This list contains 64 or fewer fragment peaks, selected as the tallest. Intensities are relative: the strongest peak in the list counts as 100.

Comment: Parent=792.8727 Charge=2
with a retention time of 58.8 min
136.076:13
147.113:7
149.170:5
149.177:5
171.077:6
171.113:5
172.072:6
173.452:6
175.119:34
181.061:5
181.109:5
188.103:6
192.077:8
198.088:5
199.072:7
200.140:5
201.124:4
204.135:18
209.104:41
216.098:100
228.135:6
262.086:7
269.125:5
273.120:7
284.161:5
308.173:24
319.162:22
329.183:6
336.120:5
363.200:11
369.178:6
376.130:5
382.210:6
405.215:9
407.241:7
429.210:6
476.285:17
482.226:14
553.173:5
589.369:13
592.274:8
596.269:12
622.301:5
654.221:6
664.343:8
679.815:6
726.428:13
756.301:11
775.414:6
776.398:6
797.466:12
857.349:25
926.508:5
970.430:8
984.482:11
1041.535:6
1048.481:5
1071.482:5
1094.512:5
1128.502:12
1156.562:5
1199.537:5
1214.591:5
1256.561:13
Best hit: TNIGAGTITC[+57.0215]NYDGK
Certainty: secure, 99%
Molecular formula: C65H105N19O25S; Error: +3.7 ppm; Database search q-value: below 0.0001; Protein: Bifunctional protein GlmU (glmU, Q8RHM3); Position in protein: 371-385; Measured neutral mass: 1583.731 Da; Order not shown by the fragments: T1-N2
Peaks accounted for: {"216.098": "b2", "857.349": "y7", "319.162": "y3", "204.135": "y2", "482.226": "y4", "136.076": "imm Y", "1256.561": "y12", "596.269": "y5", "1128.502": "y10", "756.301": "y6", "970.430": "y8", "262.086": "int TC[+57.0215]", "147.113": "y1", "199.072": "b2-NH3", "228.135": "int NI", "188.103": "a2", "369.178": "b4-NH3", "329.183": "b3", "200.140": "int NI-CO", "198.088": "b2-H2O", "1199.537": "y11", "171.113": "int IG", "553.173": "int C[+57.0215]NYD", "376.130": "int TC[+57.0215]N", "336.120": "int YDG", "1071.482": "y9"}

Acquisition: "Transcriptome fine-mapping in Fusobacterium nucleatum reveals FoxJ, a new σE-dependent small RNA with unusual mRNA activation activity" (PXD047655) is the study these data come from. The specimen is from Fusobacterium nucleatum subsp. nucleatum ATCC 23726. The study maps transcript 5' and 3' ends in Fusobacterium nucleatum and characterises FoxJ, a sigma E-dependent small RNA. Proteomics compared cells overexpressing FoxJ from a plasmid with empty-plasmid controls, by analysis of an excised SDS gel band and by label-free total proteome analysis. Sample conditions: strain: ATCC 23726; material: cells; genome: NZ_CP028109.1. Digest: trypsin. The peptide ions were fragmented by HCD; the mass spectrometer was Orbitrap Fusion.